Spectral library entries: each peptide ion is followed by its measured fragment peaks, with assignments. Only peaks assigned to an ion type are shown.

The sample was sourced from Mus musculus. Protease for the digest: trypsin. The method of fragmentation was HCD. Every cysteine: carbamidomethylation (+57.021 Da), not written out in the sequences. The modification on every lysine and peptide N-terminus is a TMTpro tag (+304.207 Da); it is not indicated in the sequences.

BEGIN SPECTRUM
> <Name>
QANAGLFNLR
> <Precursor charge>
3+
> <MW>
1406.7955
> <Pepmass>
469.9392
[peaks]
120.081:64.2 (imm. F),
158.092:6.6 (y1-NH3),
175.119:23.1 (y1),
186.087:14.0 (AN internal),
262.118:8.5 (FN internal),
271.176:8.7 (y2-NH3),
288.202:5.3 (y2),
305.214:24.0 (tag ion),
385.219:6.5 (y3-NH3),
402.246:17.8 (y3),
433.273:70.4 (b1),
487.283:5.7 (b2-NH3),
504.310:29.8 (b2),
532.288:6.6 (y4-NH3),
549.314:100.0 (y4),
600.345:14.6 (b3-H2O),
618.353:35.0 (b3),
662.397:27.1 (y5),
719.419:66.8 (y6),
728.404:16.6 (b5-H2O),
729.383:35.7 (b5-NH3),
746.409:29.7 (b5),
790.456:28.4 (y7),
842.473:5.3 (b6-NH3),
904.498:5.5 (y8)
END SPECTRUM
Confidence in the match: high, 99%

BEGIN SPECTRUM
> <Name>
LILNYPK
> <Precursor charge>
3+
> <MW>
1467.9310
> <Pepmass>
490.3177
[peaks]
136.076:100.0 (imm. Y),
228.134:6.5 (LN internal),
274.690:47.5 (y2²⁺),
305.214:5.8 (tag ion),
356.222:2.0 (y3²⁺),
390.304:4.7 (a1),
418.298:27.2 (b1),
451.320:38.1 (y1),
503.388:3.1 (a2),
531.382:53.9 (b2),
548.372:98.3 (y2),
616.472:1.8 (a3),
644.466:33.8 (b3),
711.436:3.5 (y3),
730.514:7.8 (a4),
758.509:77.1 (b4),
808.452:1.1 (y4-NH3),
825.484:1.0 (y4),
893.579:4.2 (a5),
921.573:8.9 (b5)
END SPECTRUM
Confidence in the match: high, 98%

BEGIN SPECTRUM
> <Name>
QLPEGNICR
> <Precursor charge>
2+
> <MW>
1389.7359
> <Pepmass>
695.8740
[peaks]
158.092:6.0 (y1-NH3),
175.119:31.1 (y1),
305.215:11.1 (tag ion),
318.123:18.3 (y2-NH3),
335.150:7.0 (y2),
398.167:11.6 (PEGN internal),
405.278:11.9 (a1),
433.273:67.7 (b1),
448.234:4.9 (y3),
511.251:7.8 (PEGNI internal),
518.362:12.2 (a2),
545.250:5.8 (y4-NH3),
546.357:68.1 (b2),
619.298:64.7 (y5),
686.869:8.5 (precursor-H2O²⁺),
687.362:19.4 (precursor-NH3²⁺),
748.341:4.6 (y6),
772.452:26.5 (b4),
828.366:14.7 (y7-NH3),
829.472:6.6 (b5),
845.393:100.0 (y7),
941.448:5.3 (y8-NH3),
943.517:30.1 (b6),
958.477:47.3 (y8),
1056.600:16.3 (b7)
END SPECTRUM
Confidence in the match: high, 99%